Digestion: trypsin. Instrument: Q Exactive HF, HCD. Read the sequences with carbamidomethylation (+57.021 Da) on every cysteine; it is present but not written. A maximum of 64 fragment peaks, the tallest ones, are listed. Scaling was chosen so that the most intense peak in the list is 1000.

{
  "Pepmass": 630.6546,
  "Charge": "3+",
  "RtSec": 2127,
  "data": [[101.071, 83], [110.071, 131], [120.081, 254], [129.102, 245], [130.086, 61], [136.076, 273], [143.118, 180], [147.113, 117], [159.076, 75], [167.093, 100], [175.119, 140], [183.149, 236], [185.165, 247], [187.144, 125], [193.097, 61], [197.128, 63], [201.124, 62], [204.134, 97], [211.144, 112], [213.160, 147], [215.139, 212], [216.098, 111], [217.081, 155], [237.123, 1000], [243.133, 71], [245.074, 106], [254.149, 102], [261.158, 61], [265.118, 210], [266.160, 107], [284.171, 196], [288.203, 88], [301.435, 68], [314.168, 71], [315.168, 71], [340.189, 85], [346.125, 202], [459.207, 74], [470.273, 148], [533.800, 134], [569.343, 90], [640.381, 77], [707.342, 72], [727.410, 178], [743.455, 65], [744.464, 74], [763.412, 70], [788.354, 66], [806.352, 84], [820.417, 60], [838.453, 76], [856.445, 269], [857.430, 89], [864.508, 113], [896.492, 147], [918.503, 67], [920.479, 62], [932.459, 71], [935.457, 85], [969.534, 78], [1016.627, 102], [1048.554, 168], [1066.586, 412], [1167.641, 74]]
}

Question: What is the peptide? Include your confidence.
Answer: TYTDELTPIESAVSVHK
Certainty: 99%
Alternatives: n/a

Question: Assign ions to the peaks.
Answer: imm. H = 110.071 | y1-18 = 129.102 | y1-17 = 130.086 | imm. Y = 136.076 | y1 = 147.113 | internal SA = 159.076 | internal PI-28 = 183.149 | internal LT-28 = 187.144 | internal LT-18 = 197.128 | internal PI = 211.144 | internal LT = 215.139 | internal TD = 217.081 | a2 = 237.123 | internal EL = 243.133 | b2 = 265.118 | y2-18 = 266.160 | y2 = 284.171 | internal PIE = 340.189 | internal TDE = 346.125 | internal TDEL = 459.207 | y4 = 470.273 | y10^2 = 533.800 | y5 = 569.343 | y6 = 640.381 | y7 = 727.410 | b7-18 = 806.352 | y8-18 = 838.453 | y8 = 856.445 | y9 = 969.534 | y10 = 1066.586 | y11 = 1167.641

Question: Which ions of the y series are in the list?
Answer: y1, y2, y4, y5, y6, y7, y8, y9, y10 and y11.

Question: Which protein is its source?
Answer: NADH dehydrogenase [ubiquinone] iron-sulfur protein 3, mitochondrial (NDUFS3, A0A5F5PRK6), residues 245 to 261 (other genes whose proteins hold it: 1).

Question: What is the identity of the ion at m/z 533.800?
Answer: The ion observed at m/z 533.800 is y10^2. It represents the last 10 residues (PIESAVSVHK), charge 2+.